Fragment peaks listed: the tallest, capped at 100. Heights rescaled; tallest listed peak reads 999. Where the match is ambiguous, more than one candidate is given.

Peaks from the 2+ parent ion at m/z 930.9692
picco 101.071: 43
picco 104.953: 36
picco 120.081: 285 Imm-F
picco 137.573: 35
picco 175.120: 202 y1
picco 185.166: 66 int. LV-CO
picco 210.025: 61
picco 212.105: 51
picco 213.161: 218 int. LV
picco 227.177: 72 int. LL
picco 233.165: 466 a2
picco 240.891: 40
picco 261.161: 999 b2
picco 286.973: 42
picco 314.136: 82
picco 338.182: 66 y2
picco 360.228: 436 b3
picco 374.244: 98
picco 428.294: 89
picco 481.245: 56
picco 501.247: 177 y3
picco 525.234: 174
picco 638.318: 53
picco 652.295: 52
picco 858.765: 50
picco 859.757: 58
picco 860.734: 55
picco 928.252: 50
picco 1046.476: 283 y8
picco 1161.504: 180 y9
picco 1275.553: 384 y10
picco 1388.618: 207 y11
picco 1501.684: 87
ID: FLVLLNDGNC(cam)TLYYR
ID confidence: firm
Lower-ranked matches: none in contention
Theoretical neutral mass: 1859.9240 Da
Intensity explained: 77%
Bond coverage: 9 of 14
From protein: Cilia- and flagella-associated protein 65 (CFAP65, Q6ZU64)
Residues: 1013-1027
Organism: Homo sapiens
Measured neutral mass: 1859.924 Da

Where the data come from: This sample is of Homo sapiens origin. Conditions of this sample: material: ejaculated spermatozoa. Digestion enzyme: trypsin. The fragmentation method was HCD.